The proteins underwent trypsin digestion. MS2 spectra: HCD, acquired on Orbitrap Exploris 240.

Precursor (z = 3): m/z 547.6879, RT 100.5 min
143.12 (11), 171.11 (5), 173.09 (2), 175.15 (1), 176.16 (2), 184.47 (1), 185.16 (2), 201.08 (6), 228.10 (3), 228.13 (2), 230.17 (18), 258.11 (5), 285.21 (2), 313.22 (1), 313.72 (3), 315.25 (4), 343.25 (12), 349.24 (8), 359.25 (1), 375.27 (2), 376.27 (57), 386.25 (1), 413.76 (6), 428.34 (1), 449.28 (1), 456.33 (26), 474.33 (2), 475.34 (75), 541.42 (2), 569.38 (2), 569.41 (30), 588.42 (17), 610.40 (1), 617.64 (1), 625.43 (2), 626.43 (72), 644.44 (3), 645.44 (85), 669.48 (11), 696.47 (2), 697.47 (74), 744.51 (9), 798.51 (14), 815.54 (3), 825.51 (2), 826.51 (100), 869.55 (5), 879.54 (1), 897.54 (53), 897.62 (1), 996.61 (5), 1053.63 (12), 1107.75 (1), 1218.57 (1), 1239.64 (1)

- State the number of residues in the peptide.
  Residue count: 12.

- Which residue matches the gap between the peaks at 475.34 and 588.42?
  The interval measures 113.08 and matches leucine or isoleucine (L/I), residue mass 113.08.

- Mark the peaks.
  [(376.27, "y1 +K[TMT6plex]"), (475.34, "y2 +V"), (588.42, "y3 +L"), (645.44, "y4 +G"), (744.51, "y5 +V"), (815.54, "y6 +A"), (343.25, "b1 +[TMT6plex]-L"), (456.33, "b2 +L"), (569.41, "b3 +L"), (626.43, "b4 +G"), (697.47, "b5 +A"), (826.51, "b6 +E"), (897.54, "b7 +A"), (996.61, "b8 +V"), (1053.63, "b9 +G"), (359.25, "y1-NH3"), (798.51, "y6-NH3"), (315.25, "a1"), (428.34, "a2"), (541.42, "a3"), (669.48, "a5"), (869.55, "a7"), (143.12, "internal LG-CO"), (171.11, "internal LG"), (173.09, "internal AE-CO"), (201.08, "internal AE"), (228.13, "internal AVG"), (258.11, "internal GAE"), (230.17, "tag ion")]

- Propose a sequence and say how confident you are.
  [TMT6plex]-LLLGAEAVGLVK[TMT6plex], 99%

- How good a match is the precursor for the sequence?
  The calculated m/z comes out at 547.6954, for an error of -13.6 ppm.

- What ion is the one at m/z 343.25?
  m/z 343.25 corresponds to b1, i.e. the first residue (L), charge 1+.